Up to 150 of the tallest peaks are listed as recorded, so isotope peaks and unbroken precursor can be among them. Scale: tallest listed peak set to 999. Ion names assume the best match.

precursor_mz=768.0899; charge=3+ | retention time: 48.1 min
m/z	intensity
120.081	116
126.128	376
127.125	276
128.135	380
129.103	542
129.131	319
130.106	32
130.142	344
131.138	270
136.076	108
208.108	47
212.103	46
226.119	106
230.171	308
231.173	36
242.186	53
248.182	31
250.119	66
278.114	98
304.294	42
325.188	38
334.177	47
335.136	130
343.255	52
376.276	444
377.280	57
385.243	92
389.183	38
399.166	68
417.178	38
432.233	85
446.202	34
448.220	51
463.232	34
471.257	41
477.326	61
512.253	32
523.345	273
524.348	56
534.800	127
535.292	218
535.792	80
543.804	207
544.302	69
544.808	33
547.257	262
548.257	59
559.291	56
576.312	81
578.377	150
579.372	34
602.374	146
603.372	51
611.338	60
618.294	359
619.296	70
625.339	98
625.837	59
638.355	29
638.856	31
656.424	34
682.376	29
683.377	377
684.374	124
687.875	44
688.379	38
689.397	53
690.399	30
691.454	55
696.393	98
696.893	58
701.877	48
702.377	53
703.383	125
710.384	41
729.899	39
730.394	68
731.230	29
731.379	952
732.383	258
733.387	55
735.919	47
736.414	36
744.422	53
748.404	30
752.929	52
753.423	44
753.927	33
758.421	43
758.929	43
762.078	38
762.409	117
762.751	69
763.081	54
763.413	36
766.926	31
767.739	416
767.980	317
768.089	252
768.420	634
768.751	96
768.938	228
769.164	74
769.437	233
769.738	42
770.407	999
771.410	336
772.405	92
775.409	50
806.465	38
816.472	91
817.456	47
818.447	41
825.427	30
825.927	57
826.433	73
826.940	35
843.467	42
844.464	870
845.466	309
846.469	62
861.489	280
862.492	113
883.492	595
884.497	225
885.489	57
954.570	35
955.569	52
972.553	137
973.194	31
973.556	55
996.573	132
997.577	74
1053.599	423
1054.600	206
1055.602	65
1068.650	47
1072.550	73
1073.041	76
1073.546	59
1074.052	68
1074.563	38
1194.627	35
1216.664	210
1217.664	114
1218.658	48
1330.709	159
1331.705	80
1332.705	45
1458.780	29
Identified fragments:
m/z 376.28: y1+ +K[TMT6plex]
m/z 523.35: y2+ +F
m/z 683.38: y3+ +C[Carbamidomethyl]
m/z 770.41: y4+ +S
m/z 883.49: y5+ +L
m/z 996.57: y6+ +L
m/z 1053.60: y7+ +G
m/z 1216.66: y8+ +Y
m/z 1330.71: y9+ +N
m/z 972.55: b7+
m/z 543.80: b8++ +N
m/z 625.34: b9++ +Y
m/z 710.38: b11++ +GL
m/z 534.80: b8-H2O++
m/z 535.29: b8-NH3++
m/z 701.88: b11-NH3++
m/z 758.42: b12-NH3++
m/z 762.41: p-NH3+++
m/z 768.09: p+++
m/z 250.12: internal NY-CO
m/z 278.11: internal NY
m/z 334.18: internal YGL
m/z 335.14: internal NYG
m/z 448.22: internal NYGL
m/z 120.08: imm(F)
m/z 136.08: imm(Y)
m/z 230.17: whole tag
m/z 126.13: reporter ion
m/z 127.13: reporter ion
m/z 128.14: reporter ion
m/z 129.13: reporter ion
m/z 130.14: reporter ion
m/z 131.14: reporter ion
m/z 231.17: whole tag 13C
m/z 377.28: y1+ 13C
m/z 524.35: y2+ 13C
m/z 535.79: b8-NH3++ 13C
m/z 544.30: b8++ 13C
m/z 544.81: b8++ 13C2
m/z 625.84: b9++ 13C
m/z 684.37: y3+ 13C
m/z 702.38: b11-NH3++ 13C
m/z 758.93: b12-NH3++ 13C
m/z 768.42: p+++ 13C
m/z 768.75: p+++ 13C2
m/z 771.41: y4+ 13C
m/z 884.50: y5+ 13C
m/z 973.56: b7+ 13C
m/z 997.58: y6+ 13C
m/z 1054.60: y7+ 13C
m/z 1055.60: y7+ 13C2
m/z 1217.66: y8+ 13C
m/z 1218.66: y8+ 13C2
m/z 1331.71: y9+ 13C
m/z 1332.71: y9+ 13C2
Plausible peptides:
  SDDALLK[TMT6plex]NYGLLSC[Carbamidomethyl]FK[TMT6plex] - very strong
Theoretical neutral mass: 2301.2444 Da; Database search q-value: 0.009; From protein: Somatotropin (Gh1, P01244); Location: 176-191; Neutral mass: 2301.248 Da; Residues the ladder does not order: S1-K7

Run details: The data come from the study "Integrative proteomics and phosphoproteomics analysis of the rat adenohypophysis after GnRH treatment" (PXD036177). Sampled organism(s): Rattus norvegicus. Sample details: material: adenohypophysis; multiplexed conditions: negative control and GnRH (gonadorelin) treated. Proteolysis was carried out with trypsin. The instrument in this experiment was Q Exactive HF; ions were fragmented by HCD.